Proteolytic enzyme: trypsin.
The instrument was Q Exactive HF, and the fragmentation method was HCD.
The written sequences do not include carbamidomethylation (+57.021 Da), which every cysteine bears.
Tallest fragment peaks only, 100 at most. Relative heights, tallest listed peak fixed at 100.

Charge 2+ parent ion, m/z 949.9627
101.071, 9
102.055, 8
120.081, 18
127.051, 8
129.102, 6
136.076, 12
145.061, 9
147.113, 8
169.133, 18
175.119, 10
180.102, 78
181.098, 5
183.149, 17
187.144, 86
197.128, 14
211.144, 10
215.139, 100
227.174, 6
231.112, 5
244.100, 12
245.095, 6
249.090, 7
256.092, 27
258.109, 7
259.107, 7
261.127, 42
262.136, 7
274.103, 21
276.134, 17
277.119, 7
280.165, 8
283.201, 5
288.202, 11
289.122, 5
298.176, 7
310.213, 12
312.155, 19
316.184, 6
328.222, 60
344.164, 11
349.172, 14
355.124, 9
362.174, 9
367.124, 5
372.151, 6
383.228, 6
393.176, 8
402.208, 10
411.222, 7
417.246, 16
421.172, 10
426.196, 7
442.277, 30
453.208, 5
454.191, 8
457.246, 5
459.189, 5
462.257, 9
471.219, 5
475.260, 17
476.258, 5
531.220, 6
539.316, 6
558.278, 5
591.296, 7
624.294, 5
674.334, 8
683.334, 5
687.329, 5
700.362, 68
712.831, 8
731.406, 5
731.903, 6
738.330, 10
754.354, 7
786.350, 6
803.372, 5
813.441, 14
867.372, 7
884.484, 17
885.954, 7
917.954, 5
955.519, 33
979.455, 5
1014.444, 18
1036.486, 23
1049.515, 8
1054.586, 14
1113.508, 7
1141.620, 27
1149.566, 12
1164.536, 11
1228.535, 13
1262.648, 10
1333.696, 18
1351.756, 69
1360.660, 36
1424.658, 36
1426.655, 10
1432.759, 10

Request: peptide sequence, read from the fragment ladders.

Taking the precursor at m/z 949.9627 with its charge of 2+, we get a neutral mass of 1897.911 Da.

Reading from the C-terminal end, the y series starts at water plus a proton (19.018):
y1 147.113: +128.095 = K
y2 262.136: +115.023 = D
y3 349.172: +87.036 = S
y4 462.257: +113.085 = L/I
y5 591.296: +129.039 = E
y6 738.330: +147.034 = M(+15.99)
y7 867.372: +129.042 = E
y8 1014.444: +147.072 = F
y9 1113.508: +99.064 = V
y10 1228.535: +115.027 = D
y12 1424.658: +196.123 = a gap that may be P + V (this step gives no order)
The gap from the last y ion to the whole peptide (MH+) is 474.26, which corresponds to a gap, left open

Series: b; read from: N-terminus; start: a proton (1.007):
b2 215.139: +214.132 = a gap that may be L/I + T (this step gives no order)
b3 328.222: +113.083 = L/I
b4 475.260: +147.038 = M(+15.99)

Partial sequence: (214.132 Da)LM(ox)(196.123 Da)DVFEM(ox)ELSDK. Mass does not tell L from I, so L stands for either.

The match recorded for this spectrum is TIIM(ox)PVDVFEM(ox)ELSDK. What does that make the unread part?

214.132: TI, 214.132 by calculation
196.123: PV, 196.121 by calculation
Total: 1897.905 Da calculated, 1897.911 Da from the precursor.

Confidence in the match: firm, 99%
Fragment matches: 215.139 b2 | 187.144 a2 | 328.222 b3 | 1424.658 y12 | 1360.660 y12-CH4SO | 312.155 internal-PVD | 120.081 immonium F | 1014.444 y8 | 475.260 b4 | 349.172 y3 | 197.128 b2-H2O | 1228.535 y10 | 310.213 b3-H2O | 344.164 internal-M(ox)PV | 1164.536 y10-CH4SO | 738.330 y6 | 462.257 y4 | 147.113 y1 | 102.055 immonium E | 712.831 y12++ | 1049.515 y9-CH4SO | 674.334 y6-CH4SO | 411.222 internal-PVDV | 754.354 y13-CH4SO++ | 591.296 y5 | 867.372 y7 | 1113.508 y9 | 262.136 y2 | 786.350 y13++ | 129.102 y1-H2O | 459.189 internal-M(ox)PVD | 917.954 parent-CH4SO++ | 687.329 internal-PVDVFE | 457.246 b4-H2O | 803.372 y7-CH4SO